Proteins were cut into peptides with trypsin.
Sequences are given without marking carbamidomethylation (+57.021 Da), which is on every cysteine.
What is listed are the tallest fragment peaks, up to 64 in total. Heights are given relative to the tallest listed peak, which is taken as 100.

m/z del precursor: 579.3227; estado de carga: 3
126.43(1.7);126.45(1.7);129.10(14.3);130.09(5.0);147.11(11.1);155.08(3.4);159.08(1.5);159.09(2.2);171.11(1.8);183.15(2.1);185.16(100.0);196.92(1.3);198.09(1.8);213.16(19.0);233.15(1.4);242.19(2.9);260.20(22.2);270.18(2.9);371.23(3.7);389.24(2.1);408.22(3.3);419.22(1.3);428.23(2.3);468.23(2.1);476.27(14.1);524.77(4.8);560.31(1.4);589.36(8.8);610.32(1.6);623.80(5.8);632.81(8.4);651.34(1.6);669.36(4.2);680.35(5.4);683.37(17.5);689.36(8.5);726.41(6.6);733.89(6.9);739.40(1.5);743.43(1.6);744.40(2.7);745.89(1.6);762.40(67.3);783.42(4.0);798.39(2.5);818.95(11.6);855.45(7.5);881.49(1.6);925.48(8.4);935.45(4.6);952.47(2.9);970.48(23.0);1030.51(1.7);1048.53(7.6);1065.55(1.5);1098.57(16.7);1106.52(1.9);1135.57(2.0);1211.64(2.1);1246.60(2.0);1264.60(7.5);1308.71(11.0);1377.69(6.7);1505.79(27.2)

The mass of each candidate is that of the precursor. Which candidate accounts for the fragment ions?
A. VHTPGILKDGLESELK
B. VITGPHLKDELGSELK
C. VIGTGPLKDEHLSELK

Best fit: C
The b and y ions that match come to 5 for A, 9 for B and 20 for C.

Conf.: 99%
Annotated peaks:
* 129.10 = y(1)-H2O
* 130.09 = y(1)-NH3
* 147.11 = y(1)
* 155.08 = internal-GP
* 159.08 = internal-GT
* 171.11 = internal-IG
* 185.16 = a(2)
* 213.16 = b(2)
* 242.19 = a(3)
* 260.20 = y(2)
* 270.18 = b(3)
* 371.23 = b(4)
* 389.24 = y(3)
* 419.22 = y(7)-H2O 2+
* 428.23 = y(7) 2+
* 476.27 = y(4)
* 589.36 = y(5)
* 683.37 = y(12) 2+
* 726.41 = y(6)
* 733.89 = y(13) 2+
* 762.40 = y(14) 2+
* 818.95 = y(15) 2+
* 855.45 = y(7)
* 881.49 = b(9)
* 952.47 = y(8)-H2O
* 970.48 = y(8)
* 1098.57 = y(9)
* 1211.64 = y(10)
* 1308.71 = y(11)
* 1505.79 = y(14)-H2O